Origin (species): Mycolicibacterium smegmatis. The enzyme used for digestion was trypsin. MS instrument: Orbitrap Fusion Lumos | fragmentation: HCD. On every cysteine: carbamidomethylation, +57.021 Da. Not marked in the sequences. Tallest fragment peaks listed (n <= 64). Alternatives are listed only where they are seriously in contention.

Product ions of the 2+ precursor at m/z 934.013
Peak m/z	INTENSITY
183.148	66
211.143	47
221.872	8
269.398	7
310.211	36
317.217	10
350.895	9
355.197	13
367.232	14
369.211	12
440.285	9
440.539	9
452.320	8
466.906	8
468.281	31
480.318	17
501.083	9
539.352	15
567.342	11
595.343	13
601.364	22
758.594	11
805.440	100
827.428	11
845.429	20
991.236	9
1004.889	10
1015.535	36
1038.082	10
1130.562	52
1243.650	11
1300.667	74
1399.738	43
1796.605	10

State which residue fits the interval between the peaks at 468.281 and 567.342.
The observed gap, 99.061, agrees with the residue mass of valine (V), 99.068.

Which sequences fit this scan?
TGVPIVGIDGIEDGLNAVK
Match probability: 0.99

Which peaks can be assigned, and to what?
183.148  internal PI-CO
211.143  internal PI
310.211  internal VPI
317.217  y3
355.197  b4
367.232  internal GVPI
440.285  a5
468.281  b5
480.318  internal PIVGI
539.352  a6
567.342  b6
595.343  internal PIVGID
601.364  y6
805.440  y16++
827.428  y8-H2O
845.429  y8
1015.535  y10
1130.562  y11
1243.650  y12
1300.667  y13
1399.738  y14

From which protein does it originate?
Xylitol-binding protein (xypA, A0QYB3), residues 241 to 259 (not unique: other genes encoding it, 1).

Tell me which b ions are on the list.
b4, b5 and b6.

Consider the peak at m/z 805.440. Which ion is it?
m/z 805.440: y16++, the last 16 residues (PIVGIDGIEDGLNAVK), charge 2+.